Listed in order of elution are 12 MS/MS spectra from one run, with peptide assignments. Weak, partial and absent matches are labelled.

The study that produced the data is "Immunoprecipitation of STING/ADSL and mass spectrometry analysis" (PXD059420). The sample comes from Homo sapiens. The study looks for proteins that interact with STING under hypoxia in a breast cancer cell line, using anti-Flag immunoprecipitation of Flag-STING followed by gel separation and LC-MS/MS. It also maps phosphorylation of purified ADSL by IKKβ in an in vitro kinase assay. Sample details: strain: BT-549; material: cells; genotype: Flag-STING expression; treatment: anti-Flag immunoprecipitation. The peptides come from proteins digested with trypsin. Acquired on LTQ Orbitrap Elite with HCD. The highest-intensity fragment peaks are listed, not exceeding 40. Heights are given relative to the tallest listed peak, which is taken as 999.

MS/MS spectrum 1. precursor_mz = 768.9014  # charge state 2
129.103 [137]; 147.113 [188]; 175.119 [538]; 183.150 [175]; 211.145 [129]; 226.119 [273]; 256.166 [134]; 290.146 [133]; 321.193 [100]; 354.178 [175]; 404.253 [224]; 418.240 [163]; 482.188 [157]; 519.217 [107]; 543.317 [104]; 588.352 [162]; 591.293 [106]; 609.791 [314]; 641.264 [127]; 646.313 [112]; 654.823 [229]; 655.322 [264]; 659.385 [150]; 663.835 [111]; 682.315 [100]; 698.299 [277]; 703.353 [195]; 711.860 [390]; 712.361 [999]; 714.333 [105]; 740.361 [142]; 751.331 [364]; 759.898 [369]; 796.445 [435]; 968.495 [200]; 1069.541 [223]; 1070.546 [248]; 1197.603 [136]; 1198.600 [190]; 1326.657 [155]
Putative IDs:
#1 LPQQTGDHAGIKDR isolated at M+1 (prob. 95%)
Modified residues: none
Monoisotopic mass: 1534.7852 Da
Species: Homo sapiens
Order taken from the database: G6-D7, G10-I11
Identified fragments:
129.103 [137] (unassigned); 147.113 [188] (unassigned); 175.119 [538] (y1); 183.150 [175] (a2); 211.145 [129] (b2); 226.119 [273] (PQ internal); 256.166 [134] (unassigned); 290.146 [133] (y2); 321.193 [100] (b3-H2O); 354.178 [175] (PQQ internal); 404.253 [224] (unassigned); 418.240 [163] (y3); 482.188 [157] (unassigned); 519.217 [107] (unassigned); 543.317 [104] (unassigned); 588.352 [162] (y5); 591.293 [106] (unassigned); 609.791 [314] (unassigned); 641.264 [127] (unassigned); 646.313 [112] (unassigned); 654.823 [229] (y12-NH3^2); 655.322 [264] (y12-NH3^2 iso1); 659.385 [150] (y6); 663.835 [111] (unassigned); 682.315 [100] (unassigned); 698.299 [277] (unassigned); 703.353 [195] (y13-NH3^2); 711.860 [390] (y13^2); 712.361 [999] (a7); 714.333 [105] (unassigned); 740.361 [142] (b7); 751.331 [364] (unassigned); 759.898 [369] (unassigned); 796.445 [435] (y7); 968.495 [200] (y9); 1069.541 [223] (y10); 1070.546 [248] (y10 iso1); 1197.603 [136] (y11); 1198.600 [190] (y11 iso1); 1326.657 [155] (unassigned)

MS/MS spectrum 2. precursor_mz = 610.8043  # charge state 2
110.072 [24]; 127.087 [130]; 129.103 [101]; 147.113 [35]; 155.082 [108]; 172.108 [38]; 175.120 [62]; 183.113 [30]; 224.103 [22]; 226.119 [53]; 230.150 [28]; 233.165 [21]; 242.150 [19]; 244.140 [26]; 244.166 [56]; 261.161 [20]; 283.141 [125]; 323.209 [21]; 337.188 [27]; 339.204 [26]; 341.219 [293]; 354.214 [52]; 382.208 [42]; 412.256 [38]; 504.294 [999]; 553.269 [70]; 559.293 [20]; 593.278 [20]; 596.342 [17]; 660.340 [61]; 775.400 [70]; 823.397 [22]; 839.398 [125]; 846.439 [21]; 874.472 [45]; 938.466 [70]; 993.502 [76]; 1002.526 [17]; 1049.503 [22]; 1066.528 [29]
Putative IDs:
#1 GPQVYTM(+31.99)APPK (prob. 85%)
Modified residues: dioxidation on M7
Monoisotopic mass: 1219.5907 Da
Order taken from the database: G1-P2, Y5-M7
Identified fragments:
110.072 [24] (unassigned); 127.087 [130] (a2); 129.103 [101] (y1-H2O); 147.113 [35] (y1); 155.082 [108] (b2); 172.108 [38] (unassigned); 175.120 [62] (unassigned); 183.113 [30] (unassigned); 224.103 [22] (unassigned); 226.119 [53] (unassigned); 230.150 [28] (unassigned); 233.165 [21] (unassigned); 242.150 [19] (unassigned); 244.140 [26] (unassigned); 244.166 [56] (y2); 261.161 [20] (unassigned); 283.141 [125] (b3); 323.209 [21] (y3-H2O); 337.188 [27] (unassigned); 339.204 [26] (unassigned); 341.219 [293] (y3); 354.214 [52] (a4); 382.208 [42] (b4); 412.256 [38] (y4); 504.294 [999] (unassigned); 553.269 [70] (unassigned); 559.293 [20] (unassigned); 593.278 [20] (unassigned); 596.342 [17] (unassigned); 660.340 [61] (unassigned); 775.400 [70] (unassigned); 823.397 [22] (unassigned); 839.398 [125] (y7); 846.439 [21] (unassigned); 874.472 [45] (unassigned); 938.466 [70] (y8); 993.502 [76] (unassigned); 1002.526 [17] (unassigned); 1049.503 [22] (y9-NH3); 1066.528 [29] (y9)

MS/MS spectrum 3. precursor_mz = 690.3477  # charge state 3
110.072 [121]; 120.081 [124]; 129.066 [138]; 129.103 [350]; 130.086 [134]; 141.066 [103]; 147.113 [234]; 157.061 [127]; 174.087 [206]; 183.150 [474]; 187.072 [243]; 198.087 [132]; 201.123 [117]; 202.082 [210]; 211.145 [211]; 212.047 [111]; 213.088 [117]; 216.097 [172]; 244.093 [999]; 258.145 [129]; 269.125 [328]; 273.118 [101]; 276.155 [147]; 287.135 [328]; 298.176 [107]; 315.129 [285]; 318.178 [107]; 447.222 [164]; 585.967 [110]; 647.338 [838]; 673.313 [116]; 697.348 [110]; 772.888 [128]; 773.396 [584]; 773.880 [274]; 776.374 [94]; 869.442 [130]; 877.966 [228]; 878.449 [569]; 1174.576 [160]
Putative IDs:
#1 AN(+0.98)GAPISQGVDTANPTKQGNK (prob. 90%)
Modified residues: deamidation on N2
Monoisotopic mass: 2068.0185 Da
Order taken from the database: A1-N2, P5-I6, S7-Q18, G19-N20
Identified fragments:
110.072 [121] (unassigned); 120.081 [124] (unassigned); 129.066 [138] (unassigned); 129.103 [350] (y1-H2O); 130.086 [134] (y1-NH3); 141.066 [103] (unassigned); 147.113 [234] (y1); 157.061 [127] (unassigned); 174.087 [206] (unassigned); 183.150 [474] (unassigned); 187.072 [243] (b2); 198.087 [132] (unassigned); 201.123 [117] (unassigned); 202.082 [210] (unassigned); 211.145 [211] (unassigned); 212.047 [111] (unassigned); 213.088 [117] (unassigned); 216.097 [172] (a3); 244.093 [999] (b3); 258.145 [129] (unassigned); 269.125 [328] (unassigned); 273.118 [101] (SQG internal); 276.155 [147] (unassigned); 287.135 [328] (a4); 298.176 [107] (PIS internal); 315.129 [285] (b4); 318.178 [107] (y3); 447.222 [164] (unassigned); 585.967 [110] (unassigned); 647.338 [838] (unassigned); 673.313 [116] (unassigned); 697.348 [110] (unassigned); 772.888 [128] (y15^2); 773.396 [584] (unassigned); 773.880 [274] (unassigned); 776.374 [94] (unassigned); 869.442 [130] (y8-NH3); 877.966 [228] (y17^2); 878.449 [569] (b10-H2O); 1174.576 [160] (unassigned)

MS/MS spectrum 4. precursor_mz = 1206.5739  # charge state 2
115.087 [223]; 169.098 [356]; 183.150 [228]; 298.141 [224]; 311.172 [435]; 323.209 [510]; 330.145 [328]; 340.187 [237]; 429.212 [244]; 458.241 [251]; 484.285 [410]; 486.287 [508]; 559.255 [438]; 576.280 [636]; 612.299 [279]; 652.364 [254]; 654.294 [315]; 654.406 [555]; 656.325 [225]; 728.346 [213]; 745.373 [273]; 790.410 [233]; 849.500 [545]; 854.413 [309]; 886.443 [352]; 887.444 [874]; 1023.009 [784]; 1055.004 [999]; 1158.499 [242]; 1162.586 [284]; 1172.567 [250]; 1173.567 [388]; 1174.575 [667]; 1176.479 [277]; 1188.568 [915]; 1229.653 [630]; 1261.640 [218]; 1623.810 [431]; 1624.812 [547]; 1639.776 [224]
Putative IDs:
#1 TMAPPKEEMTQSQVSITC(+57.02)M(+15.99)VK (prob. 60%)
Identified fragments:
115.087 [223] (unassigned); 169.098 [356] (unassigned); 183.150 [228] (unassigned); 298.141 [224] (unassigned); 311.172 [435] (unassigned); 323.209 [510] (unassigned); 330.145 [328] (unassigned); 340.187 [237] (unassigned); 429.212 [244] (unassigned); 458.241 [251] (unassigned); 484.285 [410] (unassigned); 486.287 [508] (unassigned); 559.255 [438] (unassigned); 576.280 [636] (y10-NH3^2); 612.299 [279] (unassigned); 652.364 [254] (unassigned); 654.294 [315] (y5); 654.406 [555] (unassigned); 656.325 [225] (unassigned); 728.346 [213] (unassigned); 745.373 [273] (unassigned); 790.410 [233] (y7-CH4SO); 849.500 [545] (unassigned); 854.413 [309] (y7); 886.443 [352] (unassigned); 887.444 [874] (unassigned); 1023.009 [784] (y18-CH4SO^2); 1055.004 [999] (y18^2); 1158.499 [242] (unassigned); 1162.586 [284] (unassigned); 1172.567 [250] (unassigned); 1173.567 [388] (unassigned); 1174.575 [667] (prec-CH4SO^2); 1176.479 [277] (unassigned); 1188.568 [915] (unassigned); 1229.653 [630] (unassigned); 1261.640 [218] (unassigned); 1623.810 [431] (unassigned); 1624.812 [547] (unassigned); 1639.776 [224] (y14-H2O)

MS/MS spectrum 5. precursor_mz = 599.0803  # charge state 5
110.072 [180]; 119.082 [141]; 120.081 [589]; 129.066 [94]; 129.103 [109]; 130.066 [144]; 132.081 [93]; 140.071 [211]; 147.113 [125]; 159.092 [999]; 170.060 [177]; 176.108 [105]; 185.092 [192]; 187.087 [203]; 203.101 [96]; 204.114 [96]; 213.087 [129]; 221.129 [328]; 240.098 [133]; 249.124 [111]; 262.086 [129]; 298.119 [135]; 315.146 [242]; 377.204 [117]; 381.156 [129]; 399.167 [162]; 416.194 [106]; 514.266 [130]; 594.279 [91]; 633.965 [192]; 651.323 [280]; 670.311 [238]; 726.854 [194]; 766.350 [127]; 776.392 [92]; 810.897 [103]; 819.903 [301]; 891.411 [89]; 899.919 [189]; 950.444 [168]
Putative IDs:
#1 ETWQQGNTFTC(+57.02)SVLHEGLHN(+0.98)HHTEK (prob. 90%)
Modified residues: carbamidomethylation on C11 and deamidation on N20
Monoisotopic mass: 2990.3366 Da
Order taken from the database: E1-F9, H15-H19, T23-E24
Identified fragments:
110.072 [180] (immonium H); 119.082 [141] (unassigned); 120.081 [589] (immonium F); 129.066 [94] (unassigned); 129.103 [109] (y1-H2O); 130.066 [144] (unassigned); 132.081 [93] (unassigned); 140.071 [211] (unassigned); 147.113 [125] (y1); 159.092 [999] (immonium W); 170.060 [177] (unassigned); 176.108 [105] (unassigned); 185.092 [192] (unassigned); 187.087 [203] (unassigned); 203.101 [96] (a2); 204.114 [96] (unassigned); 213.087 [129] (b2-H2O); 221.129 [328] (unassigned); 240.098 [133] (unassigned); 249.124 [111] (y4-NH3^2); 262.086 [129] (TC(+57.02) internal); 298.119 [135] (unassigned); 315.146 [242] (WQ internal); 377.204 [117] (y3); 381.156 [129] (unassigned); 399.167 [162] (b3-H2O); 416.194 [106] (TWQ internal); 514.266 [130] (y4); 594.279 [91] (unassigned); 633.965 [192] (y16^3); 651.323 [280] (y5); 670.311 [238] (y11^2); 726.854 [194] (y12^2); 766.350 [127] (y6); 776.392 [92] (y13^2); 810.897 [103] (y14-H2O^2); 819.903 [301] (y14^2); 891.411 [89] (y15-NH3^2); 899.919 [189] (y15^2); 950.444 [168] (y16^2)

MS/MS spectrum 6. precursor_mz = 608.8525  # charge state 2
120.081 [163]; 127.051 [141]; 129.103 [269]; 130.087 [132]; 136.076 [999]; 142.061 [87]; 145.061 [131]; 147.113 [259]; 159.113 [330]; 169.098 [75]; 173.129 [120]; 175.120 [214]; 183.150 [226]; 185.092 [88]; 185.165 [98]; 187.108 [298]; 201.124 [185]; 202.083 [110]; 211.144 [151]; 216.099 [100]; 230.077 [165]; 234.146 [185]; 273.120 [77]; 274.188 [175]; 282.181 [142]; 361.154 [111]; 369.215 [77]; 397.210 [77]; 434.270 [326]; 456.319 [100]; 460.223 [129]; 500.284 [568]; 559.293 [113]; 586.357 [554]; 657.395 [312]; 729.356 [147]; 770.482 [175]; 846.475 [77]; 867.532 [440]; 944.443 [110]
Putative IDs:
#1 SVYPLAPGTALK (prob. 99%)
Modified residues: none
Monoisotopic mass: 1215.6863 Da
Order taken from the database: S1-V2, P7-L11
Identified fragments:
120.081 [163] (unassigned); 127.051 [141] (unassigned); 129.103 [269] (y1-H2O); 130.087 [132] (y1-NH3); 136.076 [999] (immonium Y); 142.061 [87] (unassigned); 145.061 [131] (unassigned); 147.113 [259] (y1); 159.113 [330] (a2); 169.098 [75] (b2-H2O); 173.129 [120] (unassigned); 175.120 [214] (unassigned); 183.150 [226] (PL-CO internal); 185.092 [88] (unassigned); 185.165 [98] (unassigned); 187.108 [298] (b2); 201.124 [185] (unassigned); 202.083 [110] (unassigned); 211.144 [151] (PL internal); 216.099 [100] (unassigned); 230.077 [165] (unassigned); 234.146 [185] (unassigned); 273.120 [77] (unassigned); 274.188 [175] (unassigned); 282.181 [142] (PLA internal); 361.154 [111] (unassigned); 369.215 [77] (unassigned); 397.210 [77] (unassigned); 434.270 [326] (y9^2); 456.319 [100] (unassigned); 460.223 [129] (unassigned); 500.284 [568] (unassigned); 559.293 [113] (unassigned); 586.357 [554] (y6); 657.395 [312] (y7); 729.356 [147] (unassigned); 770.482 [175] (y8); 846.475 [77] (unassigned); 867.532 [440] (y9); 944.443 [110] (unassigned)

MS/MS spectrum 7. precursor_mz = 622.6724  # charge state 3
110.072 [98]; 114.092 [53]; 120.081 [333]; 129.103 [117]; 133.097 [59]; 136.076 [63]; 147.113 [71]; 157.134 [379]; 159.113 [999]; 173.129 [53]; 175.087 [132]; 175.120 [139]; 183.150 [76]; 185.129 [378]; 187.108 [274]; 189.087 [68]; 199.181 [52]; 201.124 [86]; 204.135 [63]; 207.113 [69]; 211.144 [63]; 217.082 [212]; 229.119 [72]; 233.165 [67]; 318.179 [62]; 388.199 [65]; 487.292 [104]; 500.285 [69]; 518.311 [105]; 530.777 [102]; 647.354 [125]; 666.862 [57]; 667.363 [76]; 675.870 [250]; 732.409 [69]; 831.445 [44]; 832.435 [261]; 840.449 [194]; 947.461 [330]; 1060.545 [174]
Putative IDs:
#1 SVSELPIVHRDW(+15.99)LNGK (prob. 20%)
#2 SVSELPIVH(+15.99)RDWLNGK (prob. 10%)
#3 SVSELP(+15.99)IVHRDWLNGK (prob. 5%)
Same sequence; the site is what is uncertain.
Identified fragments under the best match:
110.072 [98] (immonium H); 114.092 [53] (unassigned); 120.081 [333] (unassigned); 129.103 [117] (y1-H2O); 133.097 [59] (unassigned); 136.076 [63] (unassigned); 147.113 [71] (y1); 157.134 [379] (unassigned); 159.113 [999] (a2); 173.129 [53] (unassigned); 175.087 [132] (unassigned); 175.120 [139] (unassigned); 183.150 [76] (unassigned); 185.129 [378] (unassigned); 187.108 [274] (b2); 189.087 [68] (unassigned); 199.181 [52] (unassigned); 201.124 [86] (unassigned); 204.135 [63] (y2); 207.113 [69] (unassigned); 211.144 [63] (unassigned); 217.082 [212] (unassigned); 229.119 [72] (unassigned); 233.165 [67] (unassigned); 318.179 [62] (y3); 388.199 [65] (unassigned); 487.292 [104] (unassigned); 500.285 [69] (unassigned); 518.311 [105] (unassigned); 530.777 [102] (unassigned); 647.354 [125] (unassigned); 666.862 [57] (y11-H2O^2); 667.363 [76] (y11-NH3^2); 675.870 [250] (y11^2); 732.409 [69] (y12^2); 831.445 [44] (y14-H2O^2); 832.435 [261] (unassigned); 840.449 [194] (y14^2); 947.461 [330] (unassigned); 1060.545 [174] (unassigned)

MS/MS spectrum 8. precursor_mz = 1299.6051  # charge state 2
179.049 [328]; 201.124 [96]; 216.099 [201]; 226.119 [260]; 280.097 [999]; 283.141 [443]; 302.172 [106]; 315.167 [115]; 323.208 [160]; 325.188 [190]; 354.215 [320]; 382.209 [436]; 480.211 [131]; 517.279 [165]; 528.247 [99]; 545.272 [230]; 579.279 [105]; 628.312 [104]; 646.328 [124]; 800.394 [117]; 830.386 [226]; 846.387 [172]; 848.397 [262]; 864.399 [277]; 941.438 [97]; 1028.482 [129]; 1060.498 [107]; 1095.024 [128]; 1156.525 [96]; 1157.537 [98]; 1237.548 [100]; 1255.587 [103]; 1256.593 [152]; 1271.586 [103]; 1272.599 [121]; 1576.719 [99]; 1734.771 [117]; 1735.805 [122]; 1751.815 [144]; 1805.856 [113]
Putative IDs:
#1 GPQVYTM(+15.99)APPKEEMTQSQVSITC(+57.02) (prob. 40%)
#2 GPQVYTMAPPKEEM(+15.99)TQSQVSITC(+57.02) (prob. 30%)
#3 GPQVYTMAP(+15.99)PKEEMTQSQVSITC(+57.02) (prob. 5%)
#4 GPQVYTMAPP(+15.99)KEEMTQSQVSITC(+57.02) (prob. 5%)
Same sequence; the site is what is uncertain.
Identified fragments under the best match:
179.049 [328] (y1); 201.124 [96] (SI internal); 216.099 [201] (QS internal); 226.119 [260] (PQ internal); 280.097 [999] (y2); 283.141 [443] (b3); 302.172 [106] (SIT internal); 315.167 [115] (SQV internal); 323.208 [160] (PPK internal); 325.188 [190] (PQV internal); 354.215 [320] (a4); 382.209 [436] (b4); 480.211 [131] (y4); 517.279 [165] (a5); 528.247 [99] (b5-NH3); 545.272 [230] (b5); 579.279 [105] (y5); 628.312 [104] (b6-H2O); 646.328 [124] (b6); 800.394 [117] (b8-CH4SO); 830.386 [226] (b15-NH3^2); 846.387 [172] (b8-H2O); 848.397 [262] (unassigned); 864.399 [277] (b8); 941.438 [97] (unassigned); 1028.482 [129] (unassigned); 1060.498 [107] (unassigned); 1095.024 [128] (unassigned); 1156.525 [96] (unassigned); 1157.537 [98] (unassigned); 1237.548 [100] (unassigned); 1255.587 [103] (unassigned); 1256.593 [152] (unassigned); 1271.586 [103] (unassigned); 1272.599 [121] (unassigned); 1576.719 [99] (unassigned); 1734.771 [117] (y15); 1735.805 [122] (unassigned); 1751.815 [144] (unassigned); 1805.856 [113] (y16)

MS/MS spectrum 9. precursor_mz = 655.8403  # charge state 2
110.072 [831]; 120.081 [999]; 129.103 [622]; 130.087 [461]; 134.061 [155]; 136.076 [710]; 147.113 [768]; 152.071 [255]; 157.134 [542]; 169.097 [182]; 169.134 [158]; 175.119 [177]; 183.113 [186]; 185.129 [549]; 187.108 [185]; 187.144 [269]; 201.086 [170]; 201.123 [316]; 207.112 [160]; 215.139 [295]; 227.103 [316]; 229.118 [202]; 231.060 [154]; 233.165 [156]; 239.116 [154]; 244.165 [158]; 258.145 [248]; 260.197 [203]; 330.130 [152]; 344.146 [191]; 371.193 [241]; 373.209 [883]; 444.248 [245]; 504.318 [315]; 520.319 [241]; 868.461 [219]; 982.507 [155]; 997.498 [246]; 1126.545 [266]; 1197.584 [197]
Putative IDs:
#1 IAEESNFP(+15.99)FIK (prob. 65%)
Identified fragments:
110.072 [831] (unassigned); 120.081 [999] (immonium F); 129.103 [622] (y1-H2O); 130.087 [461] (y1-NH3); 134.061 [155] (unassigned); 136.076 [710] (unassigned); 147.113 [768] (y1); 152.071 [255] (unassigned); 157.134 [542] (a2); 169.097 [182] (unassigned); 169.134 [158] (unassigned); 175.119 [177] (unassigned); 183.113 [186] (unassigned); 185.129 [549] (b2); 187.108 [185] (unassigned); 187.144 [269] (unassigned); 201.086 [170] (unassigned); 201.123 [316] (unassigned); 207.112 [160] (unassigned); 215.139 [295] (unassigned); 227.103 [316] (unassigned); 229.118 [202] (unassigned); 231.060 [154] (unassigned); 233.165 [156] (unassigned); 239.116 [154] (unassigned); 244.165 [158] (unassigned); 258.145 [248] (unassigned); 260.197 [203] (y2); 330.130 [152] (AEE internal); 344.146 [191] (unassigned); 371.193 [241] (unassigned); 373.209 [883] (unassigned); 444.248 [245] (unassigned); 504.318 [315] (unassigned); 520.319 [241] (y4); 868.461 [219] (y7); 982.507 [155] (unassigned); 997.498 [246] (y8); 1126.545 [266] (y9); 1197.584 [197] (y10)

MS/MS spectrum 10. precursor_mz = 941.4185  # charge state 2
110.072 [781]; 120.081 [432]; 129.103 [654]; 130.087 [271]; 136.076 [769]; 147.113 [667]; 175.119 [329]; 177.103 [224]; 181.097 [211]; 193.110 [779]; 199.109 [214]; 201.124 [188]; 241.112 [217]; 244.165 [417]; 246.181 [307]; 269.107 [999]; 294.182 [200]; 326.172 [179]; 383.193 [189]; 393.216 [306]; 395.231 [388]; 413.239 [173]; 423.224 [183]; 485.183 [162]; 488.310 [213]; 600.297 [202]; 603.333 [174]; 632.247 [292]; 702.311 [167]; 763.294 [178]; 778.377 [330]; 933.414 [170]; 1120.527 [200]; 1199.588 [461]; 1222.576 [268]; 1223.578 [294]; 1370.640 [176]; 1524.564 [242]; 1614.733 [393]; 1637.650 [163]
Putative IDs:
#1 HMSEFMEC(+57.02)NLN(+0.98)ELVK (prob. 95%)
Modified residues: carbamidomethylation on C8 and deamidation on N11
Monoisotopic mass: 1880.8107 Da
Species: Homo sapiens
Order taken from the database: H1-M2, S3-E4, E7-L10, E12-L13
Identified fragments:
110.072 [781] (immonium H); 120.081 [432] (immonium F); 129.103 [654] (y1-H2O); 130.087 [271] (y1-NH3); 136.076 [769] (unassigned); 147.113 [667] (y1); 175.119 [329] (unassigned); 177.103 [224] (unassigned); 181.097 [211] (unassigned); 193.110 [779] (unassigned); 199.109 [214] (unassigned); 201.124 [188] (unassigned); 241.112 [217] (a2); 244.165 [417] (unassigned); 246.181 [307] (y2); 269.107 [999] (b2); 294.182 [200] (unassigned); 326.172 [179] (unassigned); 383.193 [189] (unassigned); 393.216 [306] (unassigned); 395.231 [388] (unassigned); 413.239 [173] (unassigned); 423.224 [183] (unassigned); 485.183 [162] (b4); 488.310 [213] (y4); 600.297 [202] (unassigned); 603.333 [174] (y5); 632.247 [292] (b5); 702.311 [167] (unassigned); 763.294 [178] (b6); 778.377 [330] (unassigned); 933.414 [170] (unassigned); 1120.527 [200] (unassigned); 1199.588 [461] (unassigned); 1222.576 [268] (unassigned); 1223.578 [294] (unassigned); 1370.640 [176] (unassigned); 1524.564 [242] (unassigned); 1614.733 [393] (unassigned); 1637.650 [163] (unassigned)

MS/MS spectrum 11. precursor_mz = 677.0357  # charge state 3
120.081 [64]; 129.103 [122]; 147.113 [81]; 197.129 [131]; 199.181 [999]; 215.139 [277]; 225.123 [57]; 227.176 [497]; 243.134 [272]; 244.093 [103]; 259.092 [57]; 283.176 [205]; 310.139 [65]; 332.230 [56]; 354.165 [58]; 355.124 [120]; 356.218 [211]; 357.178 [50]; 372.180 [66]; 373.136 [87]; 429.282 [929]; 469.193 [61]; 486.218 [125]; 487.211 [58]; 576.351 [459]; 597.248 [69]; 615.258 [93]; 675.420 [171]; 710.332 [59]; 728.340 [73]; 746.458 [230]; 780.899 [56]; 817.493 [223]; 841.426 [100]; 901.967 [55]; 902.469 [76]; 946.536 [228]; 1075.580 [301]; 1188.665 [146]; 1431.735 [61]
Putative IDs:
#1 LLELFPVNRQSVDH(+15.99)FAK (prob. 20%)
#2 LLELFP(+15.99)VNRQSVDHFAK (prob. 15%)
Same sequence; the site is what is uncertain.
Identified fragments under the best match:
120.081 [64] (immonium F); 129.103 [122] (y1-H2O); 147.113 [81] (y1); 197.129 [131] (unassigned); 199.181 [999] (a2); 215.139 [277] (unassigned); 225.123 [57] (unassigned); 227.176 [497] (b2); 243.134 [272] (unassigned); 244.093 [103] (unassigned); 259.092 [57] (unassigned); 283.176 [205] (unassigned); 310.139 [65] (unassigned); 332.230 [56] (unassigned); 354.165 [58] (unassigned); 355.124 [120] (unassigned); 356.218 [211] (b3); 357.178 [50] (unassigned); 372.180 [66] (unassigned); 373.136 [87] (unassigned); 429.282 [929] (unassigned); 469.193 [61] (unassigned); 486.218 [125] (unassigned); 487.211 [58] (unassigned); 576.351 [459] (unassigned); 597.248 [69] (unassigned); 615.258 [93] (unassigned); 675.420 [171] (unassigned); 710.332 [59] (unassigned); 728.340 [73] (unassigned); 746.458 [230] (unassigned); 780.899 [56] (y13^2); 817.493 [223] (unassigned); 841.426 [100] (unassigned); 901.967 [55] (y15^2); 902.469 [76] (y15^2 iso1); 946.536 [228] (unassigned); 1075.580 [301] (unassigned); 1188.665 [146] (unassigned); 1431.735 [61] (unassigned)

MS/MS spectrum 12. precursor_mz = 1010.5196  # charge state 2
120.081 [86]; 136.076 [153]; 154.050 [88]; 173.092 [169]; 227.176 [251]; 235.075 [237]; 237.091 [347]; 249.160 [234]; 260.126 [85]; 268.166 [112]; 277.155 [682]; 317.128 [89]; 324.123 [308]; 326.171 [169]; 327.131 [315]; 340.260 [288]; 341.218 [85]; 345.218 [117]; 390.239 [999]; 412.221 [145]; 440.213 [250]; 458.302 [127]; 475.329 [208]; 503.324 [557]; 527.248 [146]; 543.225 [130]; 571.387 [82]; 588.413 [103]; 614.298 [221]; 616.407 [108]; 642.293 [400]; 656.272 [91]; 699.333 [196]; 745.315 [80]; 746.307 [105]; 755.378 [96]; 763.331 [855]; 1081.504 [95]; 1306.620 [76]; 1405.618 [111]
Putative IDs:
#1 LYILLPLDC(+57.02)GVPDNLSM(+15.99)A (prob. 90%)
Modified residues: carbamidomethylation on C9 and oxidation on M17
Monoisotopic mass: 2019.0057 Da
Species: Homo sapiens
Order taken from the database: L1-Y2, P6-V11, P12-L15, M17-A18
Identified fragments:
120.081 [86] (unassigned); 136.076 [153] (immonium Y); 154.050 [88] (unassigned); 173.092 [169] (y2-CH4SO); 227.176 [251] (IL internal); 235.075 [237] (SM(+15.99) internal); 237.091 [347] (y2); 249.160 [234] (a2); 260.126 [85] (y3-CH4SO); 268.166 [112] (unassigned); 277.155 [682] (b2); 317.128 [89] (C(+57.02)GV internal); 324.123 [308] (y3); 326.171 [169] (PLD internal); 327.131 [315] (PDN internal); 340.260 [288] (ILL internal); 341.218 [85] (unassigned); 345.218 [117] (unassigned); 390.239 [999] (b3); 412.221 [145] (unassigned); 440.213 [250] (PDNL internal); 458.302 [127] (unassigned); 475.329 [208] (a4); 503.324 [557] (b4); 527.248 [146] (PDNLS internal); 543.225 [130] (PLDC(+57.02)G internal); 571.387 [82] (unassigned); 588.413 [103] (a5); 614.298 [221] (unassigned); 616.407 [108] (b5); 642.293 [400] (PLDC(+57.02)GV internal); 656.272 [91] (unassigned); 699.333 [196] (y7-CH4SO); 745.315 [80] (y7-H2O); 746.307 [105] (y7-NH3); 755.378 [96] (unassigned); 763.331 [855] (y7); 1081.504 [95] (unassigned); 1306.620 [76] (unassigned); 1405.618 [111] (unassigned)